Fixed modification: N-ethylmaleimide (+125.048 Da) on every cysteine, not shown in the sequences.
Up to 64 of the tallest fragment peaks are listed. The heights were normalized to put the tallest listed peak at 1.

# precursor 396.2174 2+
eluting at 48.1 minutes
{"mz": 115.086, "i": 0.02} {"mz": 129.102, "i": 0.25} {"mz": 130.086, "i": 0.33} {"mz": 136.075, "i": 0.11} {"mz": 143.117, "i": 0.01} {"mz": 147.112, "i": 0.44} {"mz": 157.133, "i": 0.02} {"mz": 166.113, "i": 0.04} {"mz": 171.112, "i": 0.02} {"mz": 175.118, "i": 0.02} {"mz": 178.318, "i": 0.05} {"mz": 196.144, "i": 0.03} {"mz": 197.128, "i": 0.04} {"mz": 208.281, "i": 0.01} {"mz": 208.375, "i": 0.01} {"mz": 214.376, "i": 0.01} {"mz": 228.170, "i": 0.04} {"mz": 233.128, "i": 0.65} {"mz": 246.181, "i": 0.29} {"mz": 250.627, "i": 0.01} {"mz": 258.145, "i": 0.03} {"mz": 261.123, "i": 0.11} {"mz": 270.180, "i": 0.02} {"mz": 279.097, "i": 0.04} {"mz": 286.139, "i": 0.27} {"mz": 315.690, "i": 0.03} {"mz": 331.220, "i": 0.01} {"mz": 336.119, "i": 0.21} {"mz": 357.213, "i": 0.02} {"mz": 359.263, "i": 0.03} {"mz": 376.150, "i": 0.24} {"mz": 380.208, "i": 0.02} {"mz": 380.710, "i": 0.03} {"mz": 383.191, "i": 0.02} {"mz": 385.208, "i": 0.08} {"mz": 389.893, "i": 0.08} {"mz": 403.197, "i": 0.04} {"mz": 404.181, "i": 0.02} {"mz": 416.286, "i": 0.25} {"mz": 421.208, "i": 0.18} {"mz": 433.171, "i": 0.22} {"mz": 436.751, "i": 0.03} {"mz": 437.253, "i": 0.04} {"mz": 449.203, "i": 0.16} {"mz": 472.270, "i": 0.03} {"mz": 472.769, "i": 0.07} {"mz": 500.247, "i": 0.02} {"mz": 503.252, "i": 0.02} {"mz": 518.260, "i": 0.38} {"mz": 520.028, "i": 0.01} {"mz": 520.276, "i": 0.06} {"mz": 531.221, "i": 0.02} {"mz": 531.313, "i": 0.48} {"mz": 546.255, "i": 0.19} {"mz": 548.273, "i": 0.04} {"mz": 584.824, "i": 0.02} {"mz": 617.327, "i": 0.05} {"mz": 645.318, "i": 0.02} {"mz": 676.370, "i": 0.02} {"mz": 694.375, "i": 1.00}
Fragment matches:
y1: 147.112
y2: 246.181
y3: 359.263
y4: 416.286
y5: 531.313
y6: 694.375
b2: 261.123
b3: 376.150
b4: 433.171
b5: 546.255
b6: 645.318
y1-H2O: 129.102
y1-NH3: 130.086
y2-H2O: 228.170
y6-H2O: 676.370
a2: 233.128
a5: 518.260
a6: 617.327
internal-GL-CO: 143.117
internal-GL: 171.112
internal-GLV: 270.180
internal-YD: 279.097
internal-DGL: 286.139
internal-YDG: 336.119
internal-DGLV: 385.208
internal-YDGL: 449.203
imm Y: 136.075
Sequence: PYDGLVK (near certain)
Chemical formula: C37H58N8O11
Calculated mass: 790.4225 Da
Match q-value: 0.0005
Specificity: one end was not made by the enzyme

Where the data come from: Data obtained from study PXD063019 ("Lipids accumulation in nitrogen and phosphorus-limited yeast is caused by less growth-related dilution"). Organisms in this study: Yarrowia lipolytica and Rhodotorula toruloides. Protease used: trypsin. Tandem mass spectra were obtained by HCD.